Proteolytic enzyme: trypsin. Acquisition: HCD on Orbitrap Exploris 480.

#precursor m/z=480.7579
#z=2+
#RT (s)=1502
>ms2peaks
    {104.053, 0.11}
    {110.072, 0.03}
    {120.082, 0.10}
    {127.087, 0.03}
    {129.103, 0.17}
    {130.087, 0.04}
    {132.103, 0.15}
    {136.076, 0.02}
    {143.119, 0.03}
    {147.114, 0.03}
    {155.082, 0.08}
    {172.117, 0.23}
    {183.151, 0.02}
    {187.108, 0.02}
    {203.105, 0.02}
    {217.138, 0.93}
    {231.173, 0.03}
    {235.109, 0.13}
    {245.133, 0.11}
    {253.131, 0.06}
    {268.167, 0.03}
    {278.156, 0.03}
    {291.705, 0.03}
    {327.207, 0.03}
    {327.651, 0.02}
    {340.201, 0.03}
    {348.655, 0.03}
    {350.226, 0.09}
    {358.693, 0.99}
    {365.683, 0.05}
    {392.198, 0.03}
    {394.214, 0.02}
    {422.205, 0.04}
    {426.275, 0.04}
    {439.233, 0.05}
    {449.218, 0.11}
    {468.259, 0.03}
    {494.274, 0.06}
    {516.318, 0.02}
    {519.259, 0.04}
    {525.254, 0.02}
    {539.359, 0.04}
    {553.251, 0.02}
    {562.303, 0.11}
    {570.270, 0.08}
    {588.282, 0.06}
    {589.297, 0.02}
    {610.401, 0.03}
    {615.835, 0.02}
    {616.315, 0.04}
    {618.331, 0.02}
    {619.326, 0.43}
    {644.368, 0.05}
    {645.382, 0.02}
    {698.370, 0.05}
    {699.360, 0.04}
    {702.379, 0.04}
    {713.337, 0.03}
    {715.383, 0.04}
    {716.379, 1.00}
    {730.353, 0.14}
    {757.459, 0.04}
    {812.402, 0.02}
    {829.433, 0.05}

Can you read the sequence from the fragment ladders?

The 2+ precursor at m/z 480.7579 corresponds to a neutral mass of 959.501 Da.

The y series is read from the C-terminus and starts from water plus a proton (19.018):
y1 147.114: +128.096 = K
y2 278.156: +131.042 = M
y3 392.198: +114.042 = N
y4 449.218: +57.020 = G
y5 562.303: +113.085 = L/I
y6 619.326: +57.023 = G
y7 716.379: +97.053 = P
Delta (MH+ - last y): 244.13 = a gap, perhaps F + P, or L/I + M

These singly charged ions give only part of the sequence: {244.13}PGLGNMK. I and L are not distinguished.

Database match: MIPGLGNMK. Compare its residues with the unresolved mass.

The gap of 244.13 is MI, calculated 244.125.
Total: 959.493 Da calculated, 959.501 Da from the precursor.

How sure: very strong
Peak assignments: y7 = 716.379 | y7(2+) = 358.693 | a2 = 217.138 | y6 = 619.326 | y1-H2O = 129.103 | b2 = 245.133 | y5 = 562.303 | imm(M) = 104.053 | y4 = 449.218 | internal PG = 155.082 | internal PGLGNM = 570.270 | internal PGLGN = 439.233 | y1-NH3 = 130.087 | y1 = 147.114 | y3 = 392.198 | internal PG-CO = 127.087 | y2 = 278.156 | internal IPG = 268.167